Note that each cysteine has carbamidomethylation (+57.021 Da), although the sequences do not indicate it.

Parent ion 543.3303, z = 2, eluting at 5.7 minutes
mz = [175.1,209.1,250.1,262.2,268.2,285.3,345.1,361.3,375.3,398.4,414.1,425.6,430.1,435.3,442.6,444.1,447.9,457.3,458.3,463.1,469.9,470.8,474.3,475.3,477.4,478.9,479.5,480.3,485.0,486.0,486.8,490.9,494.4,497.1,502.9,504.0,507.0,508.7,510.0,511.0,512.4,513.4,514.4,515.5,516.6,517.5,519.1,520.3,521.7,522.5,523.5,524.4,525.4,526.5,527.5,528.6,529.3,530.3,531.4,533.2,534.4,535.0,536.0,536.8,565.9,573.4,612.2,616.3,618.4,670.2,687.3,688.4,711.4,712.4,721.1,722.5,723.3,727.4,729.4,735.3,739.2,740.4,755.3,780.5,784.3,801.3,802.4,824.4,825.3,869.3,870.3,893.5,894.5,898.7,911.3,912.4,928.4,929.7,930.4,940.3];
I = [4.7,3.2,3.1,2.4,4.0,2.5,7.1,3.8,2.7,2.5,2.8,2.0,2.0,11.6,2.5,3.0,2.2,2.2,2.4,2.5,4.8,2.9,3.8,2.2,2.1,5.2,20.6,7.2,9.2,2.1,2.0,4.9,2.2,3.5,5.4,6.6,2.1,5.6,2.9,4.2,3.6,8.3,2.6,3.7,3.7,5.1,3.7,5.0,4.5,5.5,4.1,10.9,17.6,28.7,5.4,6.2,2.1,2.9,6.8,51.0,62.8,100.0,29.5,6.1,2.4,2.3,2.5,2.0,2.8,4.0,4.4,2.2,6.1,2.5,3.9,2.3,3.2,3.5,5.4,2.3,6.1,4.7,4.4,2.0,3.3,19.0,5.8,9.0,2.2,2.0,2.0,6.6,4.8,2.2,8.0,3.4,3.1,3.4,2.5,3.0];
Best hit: KRNNVVLSR
Conf.: 99%
Could also be: nothing close
PTMs: none
Chemical formula: C45H84N18O13
Backbone bonds with an ion: 8 of 8
Precursor neutral mass: 1084.646 Da
Fragment ions: 175.1 y1; 262.2 y2; 479.5 y8++; 513.4 b4; 514.4 b4 M+1; 534.4 precursor-H2O++; 535.0 precursor-NH3++; 612.2 b5; 687.3 y6; 688.4 y6 M+1; 711.4 b6; 712.4 b6 M+1; 801.3 y7; 802.4 y7 M+1; 824.4 b7; 825.3 b7 M+1; 893.5 b8-H2O

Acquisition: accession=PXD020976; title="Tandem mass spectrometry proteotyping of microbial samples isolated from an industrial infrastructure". Microbial isolates from water of two industrial radionuclide storage pools were cultured and identified by tandem mass spectrometry proteotyping (phylopeptidomics). Each isolate proteome was analysed to determine its taxonomy, with no experimental comparison between conditions. Digestion enzyme: trypsin. Note that the instrument was LTQ Orbitrap. Fragment m/z values are accurate only to about 0.5.